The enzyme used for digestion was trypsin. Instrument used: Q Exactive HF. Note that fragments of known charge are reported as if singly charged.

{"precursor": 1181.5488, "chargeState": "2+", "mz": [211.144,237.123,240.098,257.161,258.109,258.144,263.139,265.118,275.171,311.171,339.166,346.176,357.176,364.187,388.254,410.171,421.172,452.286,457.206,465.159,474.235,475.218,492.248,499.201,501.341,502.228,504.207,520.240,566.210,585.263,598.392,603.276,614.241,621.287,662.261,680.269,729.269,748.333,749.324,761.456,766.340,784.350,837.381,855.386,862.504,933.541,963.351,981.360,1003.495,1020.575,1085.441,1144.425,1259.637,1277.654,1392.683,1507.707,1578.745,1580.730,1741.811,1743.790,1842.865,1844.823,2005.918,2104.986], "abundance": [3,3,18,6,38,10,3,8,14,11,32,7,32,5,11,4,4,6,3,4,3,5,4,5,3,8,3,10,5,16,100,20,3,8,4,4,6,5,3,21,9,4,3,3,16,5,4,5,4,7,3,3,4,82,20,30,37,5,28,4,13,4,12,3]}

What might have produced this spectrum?
EQVYTYADDPC(cam)SATYPLIQK [0.99]

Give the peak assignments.
211.144 = PL internal; 237.123 = YT-CO internal; 240.098 = b2-H2O; 257.161 = y2-H2O; 258.109 = b2; 258.144 = y2-NH3; 263.139 = VY internal; 265.118 = YT internal; 275.171 = y2; 339.166 = b3-H2O; 346.176 = VYT-H2O internal; 357.176 = b3; 364.187 = VYT internal; 388.254 = y3; 452.286 = PLIQ internal; 465.159 = YADD internal; 492.248 = a4; 501.341 = y4; 502.228 = b4-H2O; 520.240 = b4; 598.392 = y5; 603.276 = b5-H2O; 621.287 = b5; 680.269 = PC(cam)SATY internal; 761.456 = y6; 766.340 = b6-H2O; 784.350 = b6; 837.381 = b7-H2O; 855.386 = b7; 862.504 = y7; 933.541 = y8; 1020.575 = y9; 1085.441 = b9; 1259.637 = y11-H2O; 1277.654 = y11; 1392.683 = y12; 1507.707 = y13; 1578.745 = y14; 1741.811 = y15; 1842.865 = y16; 2005.918 = y17; 2104.986 = y18

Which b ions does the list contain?
b2, b3, b4, b5, b6, b7 and b9.

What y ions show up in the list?
y2, y3, y4, y5, y6, y7, y8, y9, y11, y12, y13, y14, y15, y16, y17 and y18.

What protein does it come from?
Phenylalanine ammonia-lyase 1 (PAL1, P35510), residues 582 to 601 (shared; other genes: 1).